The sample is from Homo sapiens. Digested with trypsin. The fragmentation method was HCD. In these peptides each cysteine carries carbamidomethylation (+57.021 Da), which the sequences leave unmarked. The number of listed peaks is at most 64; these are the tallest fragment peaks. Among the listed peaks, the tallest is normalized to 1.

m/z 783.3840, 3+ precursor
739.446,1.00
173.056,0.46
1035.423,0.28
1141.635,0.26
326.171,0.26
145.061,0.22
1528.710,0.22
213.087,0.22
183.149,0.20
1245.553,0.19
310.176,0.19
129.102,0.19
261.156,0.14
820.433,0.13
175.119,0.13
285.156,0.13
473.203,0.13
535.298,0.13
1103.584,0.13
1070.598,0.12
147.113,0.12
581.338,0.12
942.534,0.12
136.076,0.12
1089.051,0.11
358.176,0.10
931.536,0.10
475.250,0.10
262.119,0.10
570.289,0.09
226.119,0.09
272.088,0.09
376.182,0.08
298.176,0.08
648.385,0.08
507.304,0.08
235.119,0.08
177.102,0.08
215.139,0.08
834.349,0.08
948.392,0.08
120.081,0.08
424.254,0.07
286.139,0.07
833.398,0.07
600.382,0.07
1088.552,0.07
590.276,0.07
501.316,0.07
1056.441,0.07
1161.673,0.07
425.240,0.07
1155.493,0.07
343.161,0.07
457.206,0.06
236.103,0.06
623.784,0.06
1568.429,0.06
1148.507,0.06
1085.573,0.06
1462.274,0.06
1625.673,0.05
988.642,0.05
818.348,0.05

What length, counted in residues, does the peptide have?
Residue count: 21.

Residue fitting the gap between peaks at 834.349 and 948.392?
The observed gap, 114.043, agrees with the residue mass of asparagine (N), 114.043.

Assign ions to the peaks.
129.102 -> y1-18, 145.061 -> a1, 147.113 -> y1, 173.056 -> b1, 261.156 -> y2, 285.156 -> int. IGN, 286.139 -> b2, 298.176 -> int. PIS, 343.161 -> b3, 358.176 -> y3-18, 376.182 -> y3, 457.206 -> b4, 475.250 -> y4, 570.289 -> b5, 590.276 -> y5, 820.433 -> b7, 833.398 -> y15^2, 834.349 -> y7, 948.392 -> y8, 1035.423 -> y9, 1085.573 -> b10-18, 1088.552 -> y20^2, 1089.051 -> y20^2 isotope, 1103.584 -> b10, 1148.507 -> y10, 1245.553 -> y11, 1528.710 -> y14

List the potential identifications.
[Carbamyl]-EIGNLLHPSVPISNDEDVDNK - confident